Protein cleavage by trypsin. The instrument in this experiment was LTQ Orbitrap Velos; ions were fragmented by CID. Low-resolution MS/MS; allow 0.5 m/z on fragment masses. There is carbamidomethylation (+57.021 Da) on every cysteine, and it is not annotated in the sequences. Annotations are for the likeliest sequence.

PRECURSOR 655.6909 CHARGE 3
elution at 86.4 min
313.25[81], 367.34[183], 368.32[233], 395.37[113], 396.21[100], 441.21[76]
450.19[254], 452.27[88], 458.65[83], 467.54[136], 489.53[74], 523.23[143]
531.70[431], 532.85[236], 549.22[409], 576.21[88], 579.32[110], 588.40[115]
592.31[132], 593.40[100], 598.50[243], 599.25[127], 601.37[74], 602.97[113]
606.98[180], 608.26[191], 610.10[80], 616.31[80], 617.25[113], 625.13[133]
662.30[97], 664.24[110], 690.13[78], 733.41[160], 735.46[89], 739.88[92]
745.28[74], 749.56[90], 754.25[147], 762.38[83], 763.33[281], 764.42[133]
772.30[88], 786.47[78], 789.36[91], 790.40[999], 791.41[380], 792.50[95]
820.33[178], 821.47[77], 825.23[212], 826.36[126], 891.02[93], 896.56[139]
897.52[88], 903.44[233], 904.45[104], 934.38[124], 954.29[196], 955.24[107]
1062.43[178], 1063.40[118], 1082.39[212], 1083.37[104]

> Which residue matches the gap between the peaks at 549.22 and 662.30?
The interval measures 113.08 and matches leucine or isoleucine (L/I), residue mass 113.08.

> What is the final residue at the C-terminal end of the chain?
That is arginine (R).

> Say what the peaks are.
y(7)+ (790.40); b(10)++ (531.70); y(4)+ (549.22); y(7)+ isotope (791.41); b(7)+ (763.33); y(3)+ (450.19); y(8)+ (903.44); y(6)++ (367.34); b(10)+ (1062.43); b(8)+ (820.33); y(6)+ (733.41); b(7)+ isotope (764.42); b(9)+ (934.38); b(10)+ isotope (1063.40); b(11)++ (588.40); b(12)++ (617.25); b(6)+ (664.24); y(8)+ isotope (904.45); y(5)+ (662.30); b(17)++ or y(17)-H2O++ (891.02); y(8)++ (452.27); b(9)-H2O++ (458.65); y(2)+ (313.25); b(8)+ isotope (821.47); b(7)-H2O+ (745.28)

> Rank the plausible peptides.
R(+10)PLDDGVGNQLGALVHQR(+10) (confidence 99%)

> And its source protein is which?
Far upstream element-binding protein 3 (FUBP3, Q96I24), residues 58 to 75.